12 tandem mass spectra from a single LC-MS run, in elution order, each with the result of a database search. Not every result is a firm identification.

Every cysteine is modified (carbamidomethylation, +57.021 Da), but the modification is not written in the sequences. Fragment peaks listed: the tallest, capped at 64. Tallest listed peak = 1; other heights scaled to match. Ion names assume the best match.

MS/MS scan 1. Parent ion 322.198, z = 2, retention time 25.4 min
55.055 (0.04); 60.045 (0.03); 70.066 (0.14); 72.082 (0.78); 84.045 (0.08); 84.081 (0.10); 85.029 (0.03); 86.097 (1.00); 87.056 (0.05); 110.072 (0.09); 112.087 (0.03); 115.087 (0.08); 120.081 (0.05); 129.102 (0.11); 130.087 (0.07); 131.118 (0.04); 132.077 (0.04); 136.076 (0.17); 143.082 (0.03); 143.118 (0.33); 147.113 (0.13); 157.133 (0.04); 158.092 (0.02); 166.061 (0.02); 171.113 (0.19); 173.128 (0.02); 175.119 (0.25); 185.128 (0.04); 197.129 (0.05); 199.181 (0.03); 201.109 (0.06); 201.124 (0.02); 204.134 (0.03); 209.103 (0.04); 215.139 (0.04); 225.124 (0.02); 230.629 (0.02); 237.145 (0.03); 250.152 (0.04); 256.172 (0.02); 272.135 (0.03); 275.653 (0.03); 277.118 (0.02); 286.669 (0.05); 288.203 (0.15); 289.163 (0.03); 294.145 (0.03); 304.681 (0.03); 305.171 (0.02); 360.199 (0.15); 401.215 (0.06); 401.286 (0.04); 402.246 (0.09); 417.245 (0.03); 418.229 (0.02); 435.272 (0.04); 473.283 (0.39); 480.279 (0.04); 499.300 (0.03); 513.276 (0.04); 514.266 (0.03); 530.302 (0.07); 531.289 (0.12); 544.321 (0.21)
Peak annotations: -
Assignment: no peptide assigned

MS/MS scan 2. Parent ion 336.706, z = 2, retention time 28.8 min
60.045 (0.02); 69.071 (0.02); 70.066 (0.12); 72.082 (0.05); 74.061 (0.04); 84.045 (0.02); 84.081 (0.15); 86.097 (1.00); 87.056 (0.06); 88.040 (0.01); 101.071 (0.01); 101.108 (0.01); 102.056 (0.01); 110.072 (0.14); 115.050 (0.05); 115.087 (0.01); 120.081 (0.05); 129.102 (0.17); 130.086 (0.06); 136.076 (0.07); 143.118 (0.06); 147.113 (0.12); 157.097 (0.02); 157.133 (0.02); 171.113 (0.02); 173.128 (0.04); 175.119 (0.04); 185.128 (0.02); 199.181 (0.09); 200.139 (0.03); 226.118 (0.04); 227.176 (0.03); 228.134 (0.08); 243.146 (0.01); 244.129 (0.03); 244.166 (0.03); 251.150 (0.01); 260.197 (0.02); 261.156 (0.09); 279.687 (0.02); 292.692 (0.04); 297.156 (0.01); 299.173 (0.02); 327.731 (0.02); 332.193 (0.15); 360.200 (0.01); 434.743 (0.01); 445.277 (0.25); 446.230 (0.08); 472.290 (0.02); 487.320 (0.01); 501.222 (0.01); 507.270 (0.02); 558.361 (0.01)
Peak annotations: K-NH3 immonium = 84.081 | L/I immonium = 86.097 | a2 = 87.056 | K immonium = 101.108 | b2 = 115.050 | y1-H2O = 129.102 | y1-NH3 = 130.086 | internal GI-CO = 143.118 | y1 = 147.113 | internal LA-CO = 157.133 | internal GI = 171.113 | internal LA = 185.128 | internal IL-CO = 199.181 | a3 = 200.139 | internal IL = 227.176 | b3 = 228.134 | y2-H2O = 243.146 | y2-NH3 = 244.129 | y2 = 261.156 | y5^2 = 279.687 | internal LAN = 299.173 | y3 = 332.193 | y4 = 445.277 | y5 = 558.361
Assignment: GGILANK
Probability correct: 75%

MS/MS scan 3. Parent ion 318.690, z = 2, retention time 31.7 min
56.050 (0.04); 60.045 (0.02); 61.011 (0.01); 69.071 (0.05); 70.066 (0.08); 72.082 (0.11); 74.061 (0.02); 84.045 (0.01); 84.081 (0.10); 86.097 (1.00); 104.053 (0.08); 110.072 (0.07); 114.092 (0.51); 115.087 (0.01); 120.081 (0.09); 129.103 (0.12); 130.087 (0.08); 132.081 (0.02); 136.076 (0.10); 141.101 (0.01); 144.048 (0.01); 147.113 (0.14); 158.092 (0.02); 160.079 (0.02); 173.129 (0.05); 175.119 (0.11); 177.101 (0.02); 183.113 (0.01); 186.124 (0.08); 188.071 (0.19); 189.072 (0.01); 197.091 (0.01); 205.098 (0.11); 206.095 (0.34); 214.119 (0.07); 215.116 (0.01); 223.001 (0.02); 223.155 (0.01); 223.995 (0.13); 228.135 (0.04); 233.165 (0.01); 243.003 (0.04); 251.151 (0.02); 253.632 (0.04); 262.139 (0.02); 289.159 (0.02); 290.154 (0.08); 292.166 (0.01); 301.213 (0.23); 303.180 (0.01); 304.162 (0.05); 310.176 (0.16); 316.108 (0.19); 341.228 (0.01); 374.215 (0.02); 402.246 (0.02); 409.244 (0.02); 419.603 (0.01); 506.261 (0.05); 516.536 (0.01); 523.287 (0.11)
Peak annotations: -
Assignment: unassigned

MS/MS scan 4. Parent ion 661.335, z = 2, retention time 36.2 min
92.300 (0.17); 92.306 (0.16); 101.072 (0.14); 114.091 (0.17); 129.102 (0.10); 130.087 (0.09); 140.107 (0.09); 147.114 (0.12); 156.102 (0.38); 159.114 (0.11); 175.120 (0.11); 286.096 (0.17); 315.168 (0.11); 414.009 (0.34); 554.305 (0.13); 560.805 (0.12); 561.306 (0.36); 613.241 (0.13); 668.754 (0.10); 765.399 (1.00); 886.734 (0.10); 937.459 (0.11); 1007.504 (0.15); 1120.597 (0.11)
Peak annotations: -
Assignment: no peptide assigned

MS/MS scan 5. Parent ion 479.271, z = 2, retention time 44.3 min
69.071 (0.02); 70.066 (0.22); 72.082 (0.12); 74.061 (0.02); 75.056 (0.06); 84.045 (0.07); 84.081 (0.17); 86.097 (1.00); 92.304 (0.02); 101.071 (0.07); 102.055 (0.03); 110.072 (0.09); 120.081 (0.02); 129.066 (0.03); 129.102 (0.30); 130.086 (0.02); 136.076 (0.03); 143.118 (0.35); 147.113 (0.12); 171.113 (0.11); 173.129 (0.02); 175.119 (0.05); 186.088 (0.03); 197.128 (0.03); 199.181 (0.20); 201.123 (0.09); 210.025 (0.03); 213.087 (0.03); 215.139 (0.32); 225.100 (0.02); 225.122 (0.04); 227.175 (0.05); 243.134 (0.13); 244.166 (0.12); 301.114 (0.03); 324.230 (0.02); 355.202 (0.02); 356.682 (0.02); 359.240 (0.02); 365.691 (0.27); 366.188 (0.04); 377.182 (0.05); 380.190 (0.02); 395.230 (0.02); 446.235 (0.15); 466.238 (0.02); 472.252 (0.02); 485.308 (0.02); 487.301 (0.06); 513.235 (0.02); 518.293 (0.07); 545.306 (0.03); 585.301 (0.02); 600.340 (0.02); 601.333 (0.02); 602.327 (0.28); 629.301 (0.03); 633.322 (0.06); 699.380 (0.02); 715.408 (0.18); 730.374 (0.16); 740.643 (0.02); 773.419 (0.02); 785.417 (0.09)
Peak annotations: V immonium = 72.082 | E-H2O immonium = 84.045 | K-NH3 immonium = 84.081 | L/I immonium = 86.097 | Q immonium = 101.071 | a1 = 102.055 | y1-H2O = 129.102 | y1-NH3 = 130.086 | internal IG-CO = 143.118 | y1 = 147.113 | internal IG = 171.113 | internal II-CO = 199.181 | a2 = 215.139 | b2-H2O = 225.122 | internal II = 227.175 | b2 = 243.134 | b4-H2O = 395.230 | y4 = 446.235 | y5 = 545.306 | y6-NH3 = 585.301 | y6 = 602.327 | y7 = 715.408
Assignment: EIIGVGNQK
Probability correct: 85%
Mods: none; Calculated monoisotopic mass: 956.5291 Da; Matched intensity: 65%; Protein's organism: Mus musculus

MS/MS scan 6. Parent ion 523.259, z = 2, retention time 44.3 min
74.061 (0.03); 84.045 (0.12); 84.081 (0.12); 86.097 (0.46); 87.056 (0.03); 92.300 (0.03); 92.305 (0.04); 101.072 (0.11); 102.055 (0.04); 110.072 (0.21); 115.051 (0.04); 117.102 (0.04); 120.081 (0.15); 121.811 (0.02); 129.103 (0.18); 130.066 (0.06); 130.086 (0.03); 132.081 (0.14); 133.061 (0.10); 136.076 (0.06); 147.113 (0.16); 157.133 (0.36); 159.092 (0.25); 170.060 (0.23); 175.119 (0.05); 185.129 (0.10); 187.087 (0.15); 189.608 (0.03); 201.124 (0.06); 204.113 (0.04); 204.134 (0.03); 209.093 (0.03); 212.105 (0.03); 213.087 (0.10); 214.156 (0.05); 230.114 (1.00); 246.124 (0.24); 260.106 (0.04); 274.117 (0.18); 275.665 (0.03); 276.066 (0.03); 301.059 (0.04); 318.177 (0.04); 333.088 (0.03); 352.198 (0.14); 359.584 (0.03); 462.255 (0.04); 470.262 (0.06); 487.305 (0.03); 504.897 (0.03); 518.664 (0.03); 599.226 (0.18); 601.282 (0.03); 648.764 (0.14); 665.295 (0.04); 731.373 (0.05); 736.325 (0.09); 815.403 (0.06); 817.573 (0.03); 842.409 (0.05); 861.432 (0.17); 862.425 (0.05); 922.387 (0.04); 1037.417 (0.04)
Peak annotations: Q-NH3 immonium = 84.045 | K-NH3 immonium = 84.081 | L/I immonium = 86.097 | N immonium = 87.056 | Q immonium = 101.072 | y1-H2O = 129.103 | y1-NH3 = 130.086 | y1 = 147.113 | W immonium = 159.092 | y2 = 204.134 | y3 = 318.177 | y7 = 731.373 | y8-NH3 = 842.409
Assignment: WQNADLNGK
Probability correct: 70%

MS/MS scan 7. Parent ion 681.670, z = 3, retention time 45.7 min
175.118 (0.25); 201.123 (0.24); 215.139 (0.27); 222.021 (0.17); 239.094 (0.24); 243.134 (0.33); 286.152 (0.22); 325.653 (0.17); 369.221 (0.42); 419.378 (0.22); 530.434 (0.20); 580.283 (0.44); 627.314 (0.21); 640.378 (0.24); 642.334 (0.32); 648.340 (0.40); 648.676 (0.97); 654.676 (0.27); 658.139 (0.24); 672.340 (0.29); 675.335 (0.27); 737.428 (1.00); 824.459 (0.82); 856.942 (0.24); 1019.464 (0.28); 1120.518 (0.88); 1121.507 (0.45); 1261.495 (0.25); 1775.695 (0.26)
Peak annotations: -
Assignment: none found

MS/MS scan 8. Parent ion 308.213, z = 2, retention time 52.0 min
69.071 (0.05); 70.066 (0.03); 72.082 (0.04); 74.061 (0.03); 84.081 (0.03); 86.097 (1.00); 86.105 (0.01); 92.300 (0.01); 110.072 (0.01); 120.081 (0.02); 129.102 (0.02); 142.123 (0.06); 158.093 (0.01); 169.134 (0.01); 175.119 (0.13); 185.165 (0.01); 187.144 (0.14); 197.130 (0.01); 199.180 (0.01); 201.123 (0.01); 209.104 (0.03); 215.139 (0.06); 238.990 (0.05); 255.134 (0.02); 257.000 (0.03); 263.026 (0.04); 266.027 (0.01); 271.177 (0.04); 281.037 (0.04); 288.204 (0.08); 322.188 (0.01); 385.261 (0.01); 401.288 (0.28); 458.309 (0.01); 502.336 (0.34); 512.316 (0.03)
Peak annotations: -
Assignment: no confident match

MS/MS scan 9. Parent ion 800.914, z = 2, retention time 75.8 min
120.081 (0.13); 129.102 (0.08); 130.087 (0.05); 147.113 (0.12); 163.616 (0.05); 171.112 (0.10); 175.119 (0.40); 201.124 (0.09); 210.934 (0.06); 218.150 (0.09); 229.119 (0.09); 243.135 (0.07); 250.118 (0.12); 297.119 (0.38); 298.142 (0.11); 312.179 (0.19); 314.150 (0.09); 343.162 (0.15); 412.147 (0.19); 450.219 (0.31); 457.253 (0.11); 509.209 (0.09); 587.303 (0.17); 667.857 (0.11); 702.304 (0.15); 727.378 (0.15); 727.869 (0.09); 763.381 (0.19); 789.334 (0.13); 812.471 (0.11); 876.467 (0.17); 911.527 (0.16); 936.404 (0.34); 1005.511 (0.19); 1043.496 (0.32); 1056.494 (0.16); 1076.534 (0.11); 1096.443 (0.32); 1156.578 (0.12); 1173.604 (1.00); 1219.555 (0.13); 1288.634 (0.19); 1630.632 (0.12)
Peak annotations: -
Assignment: none found

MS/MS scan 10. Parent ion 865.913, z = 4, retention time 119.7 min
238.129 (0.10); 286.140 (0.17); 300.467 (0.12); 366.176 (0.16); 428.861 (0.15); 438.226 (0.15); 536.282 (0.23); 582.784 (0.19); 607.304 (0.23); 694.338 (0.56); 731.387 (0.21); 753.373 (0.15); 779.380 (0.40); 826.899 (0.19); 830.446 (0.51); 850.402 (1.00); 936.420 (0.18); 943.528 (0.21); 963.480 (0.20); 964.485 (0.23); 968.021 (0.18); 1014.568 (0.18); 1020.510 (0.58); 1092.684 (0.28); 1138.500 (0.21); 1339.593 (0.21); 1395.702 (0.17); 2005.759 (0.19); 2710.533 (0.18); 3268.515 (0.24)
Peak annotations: -
Assignment: unassigned

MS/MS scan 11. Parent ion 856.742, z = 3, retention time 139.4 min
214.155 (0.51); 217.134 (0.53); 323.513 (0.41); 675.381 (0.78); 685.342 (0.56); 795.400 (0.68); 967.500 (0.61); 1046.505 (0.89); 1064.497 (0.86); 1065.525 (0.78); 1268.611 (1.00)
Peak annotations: a2 = 214.155 | y5 = 675.381 | b7 = 685.342 | b8-H2O = 795.400 | y8-H2O = 1046.505 | y8 = 1064.497 | y10 = 1268.611
Assignment: QLASVADQPFENGFEEMIQWTK
Probability correct: 60%

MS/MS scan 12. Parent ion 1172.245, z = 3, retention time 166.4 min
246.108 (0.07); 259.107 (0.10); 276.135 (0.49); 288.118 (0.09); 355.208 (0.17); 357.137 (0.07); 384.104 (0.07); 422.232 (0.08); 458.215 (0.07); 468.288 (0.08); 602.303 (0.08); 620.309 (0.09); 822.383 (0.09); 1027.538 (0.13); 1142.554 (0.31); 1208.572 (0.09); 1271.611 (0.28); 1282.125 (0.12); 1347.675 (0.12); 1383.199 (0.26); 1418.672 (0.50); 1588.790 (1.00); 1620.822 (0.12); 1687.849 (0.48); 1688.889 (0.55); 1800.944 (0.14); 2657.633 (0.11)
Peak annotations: -
Assignment: no peptide assigned

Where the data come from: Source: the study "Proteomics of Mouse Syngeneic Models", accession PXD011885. Sample organism: Mus musculus. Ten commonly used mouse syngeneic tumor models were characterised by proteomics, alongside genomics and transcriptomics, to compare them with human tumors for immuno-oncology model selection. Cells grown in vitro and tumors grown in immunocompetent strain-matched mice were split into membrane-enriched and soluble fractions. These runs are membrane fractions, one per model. Conditions of this sample: strain: MC38; tumor type: colorectal cancer; extract: membrane-enriched fraction. Enzymatic digestion was performed using trypsin. How were the spectra acquired? On Q Exactive, using HCD.